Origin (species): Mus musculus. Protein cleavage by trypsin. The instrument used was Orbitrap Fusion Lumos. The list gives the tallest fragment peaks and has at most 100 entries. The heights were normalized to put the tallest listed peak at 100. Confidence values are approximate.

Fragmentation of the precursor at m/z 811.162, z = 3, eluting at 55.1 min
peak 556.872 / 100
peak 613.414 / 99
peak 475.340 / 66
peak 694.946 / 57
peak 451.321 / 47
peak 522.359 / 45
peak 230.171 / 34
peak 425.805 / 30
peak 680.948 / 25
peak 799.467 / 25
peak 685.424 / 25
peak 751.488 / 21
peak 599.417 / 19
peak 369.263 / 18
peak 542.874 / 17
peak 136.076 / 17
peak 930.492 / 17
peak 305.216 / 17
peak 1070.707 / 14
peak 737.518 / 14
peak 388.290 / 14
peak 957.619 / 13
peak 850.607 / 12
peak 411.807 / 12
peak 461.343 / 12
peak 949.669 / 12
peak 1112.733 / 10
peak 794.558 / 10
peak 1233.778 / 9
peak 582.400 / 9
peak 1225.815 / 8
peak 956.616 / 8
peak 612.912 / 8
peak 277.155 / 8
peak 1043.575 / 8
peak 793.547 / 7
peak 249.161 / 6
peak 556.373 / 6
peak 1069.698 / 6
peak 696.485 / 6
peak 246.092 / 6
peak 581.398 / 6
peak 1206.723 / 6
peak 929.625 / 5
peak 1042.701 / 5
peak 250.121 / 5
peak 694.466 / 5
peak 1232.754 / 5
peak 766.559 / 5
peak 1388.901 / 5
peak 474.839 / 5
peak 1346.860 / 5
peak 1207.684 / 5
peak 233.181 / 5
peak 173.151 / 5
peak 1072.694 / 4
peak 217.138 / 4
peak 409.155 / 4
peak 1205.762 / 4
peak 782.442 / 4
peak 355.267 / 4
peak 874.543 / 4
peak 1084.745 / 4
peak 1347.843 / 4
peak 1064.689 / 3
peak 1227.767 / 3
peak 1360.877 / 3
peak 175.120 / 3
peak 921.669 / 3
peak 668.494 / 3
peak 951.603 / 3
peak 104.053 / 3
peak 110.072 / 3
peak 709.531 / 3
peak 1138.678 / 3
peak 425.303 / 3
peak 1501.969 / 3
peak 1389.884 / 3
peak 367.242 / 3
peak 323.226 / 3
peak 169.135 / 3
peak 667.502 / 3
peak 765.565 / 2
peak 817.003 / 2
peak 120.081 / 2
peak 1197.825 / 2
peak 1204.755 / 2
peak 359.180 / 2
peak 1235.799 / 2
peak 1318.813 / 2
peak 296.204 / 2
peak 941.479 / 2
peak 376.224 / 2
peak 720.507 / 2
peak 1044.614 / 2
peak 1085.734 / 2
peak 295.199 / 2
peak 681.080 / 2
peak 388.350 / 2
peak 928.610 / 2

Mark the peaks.
y1 at 451.321, y2 at 522.359, y3 at 685.424, y4 at 799.467, b1 at 737.518, b1(2+) at 369.263, b2 at 850.607, b2(2+) at 425.805, b3 at 949.669, b3(2+) at 475.340, b4 at 1112.733, b4(2+) at 556.872, b5 at 1225.815, b5(2+) at 613.414, b6(2+) at 694.946, b7 at 1501.969, b7(2+) at 751.488, b8(2+) at 817.003, y4-NH3 at 782.442, a1 at 709.531, a3 at 921.669, a4 at 1084.745, a5 at 1197.825, int. MN at 246.092, int. YL-CO at 249.161, int. YL at 277.155, int. LVY at 376.224, int. MNY at 409.155, immonium M at 104.053, immonium Y at 136.076, intact tag at 305.216

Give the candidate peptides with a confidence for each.
(tmtpro)-K(tmtpro)LVYLYLMNYAK(tmtpro)
Estimated confidence: 99%